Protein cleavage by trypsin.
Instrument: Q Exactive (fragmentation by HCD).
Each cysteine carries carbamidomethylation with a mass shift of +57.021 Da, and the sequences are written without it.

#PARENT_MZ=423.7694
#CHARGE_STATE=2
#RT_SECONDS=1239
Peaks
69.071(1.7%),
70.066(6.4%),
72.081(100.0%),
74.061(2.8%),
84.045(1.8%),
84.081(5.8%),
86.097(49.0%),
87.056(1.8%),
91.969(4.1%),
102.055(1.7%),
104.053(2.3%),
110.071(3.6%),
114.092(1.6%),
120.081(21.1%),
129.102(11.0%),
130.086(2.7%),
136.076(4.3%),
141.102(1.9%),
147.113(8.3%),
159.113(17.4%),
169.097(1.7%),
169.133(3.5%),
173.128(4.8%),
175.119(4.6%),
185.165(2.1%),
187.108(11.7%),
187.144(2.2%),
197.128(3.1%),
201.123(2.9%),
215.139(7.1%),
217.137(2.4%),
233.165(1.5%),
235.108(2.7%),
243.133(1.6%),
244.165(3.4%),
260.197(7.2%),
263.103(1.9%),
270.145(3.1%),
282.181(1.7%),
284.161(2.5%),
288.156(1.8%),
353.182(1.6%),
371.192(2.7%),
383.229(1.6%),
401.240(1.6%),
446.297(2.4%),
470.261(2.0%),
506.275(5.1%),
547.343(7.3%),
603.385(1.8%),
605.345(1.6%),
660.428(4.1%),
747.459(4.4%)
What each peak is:
| m/z | ion |
|---|---|
| 72.081 | Imm-V |
| 86.097 | Imm-L/I |
| 159.113 | a(2) |
| 187.108 | b(2) |
| 129.102 | y(1)-H2O |
| 147.113 | y(1) |
| 547.343 | y(5) |
| 260.197 | y(2) |
| 215.139 | y(4)-NH3^2 |
| 84.081 | Imm-K-NH3 |
| 173.128 | int(SI-CO) |
| 747.459 | y(7) |
| 660.428 | y(6) |
| 270.145 | int(TSV-H2O) |
| 201.123 | int(SI) |
| 74.061 | Imm-T |
| 130.086 | y(1)-NH3 |
| 446.297 | y(4) |
| 470.261 | b(5)-H2O |
| 288.156 | int(TSV) |
| 169.097 | b(2)-H2O |
| 282.181 | b(3)-H2O |
| 383.229 | b(4)-H2O |
| 401.240 | b(4) |
What it could be:
#1 VSITSVLK (prob. 0.99)
Intensity explained: 73% | Bonds covered: 6 of 7 | Precursor neutral mass: 845.524 Da | Stretches of unproven order: S5-V6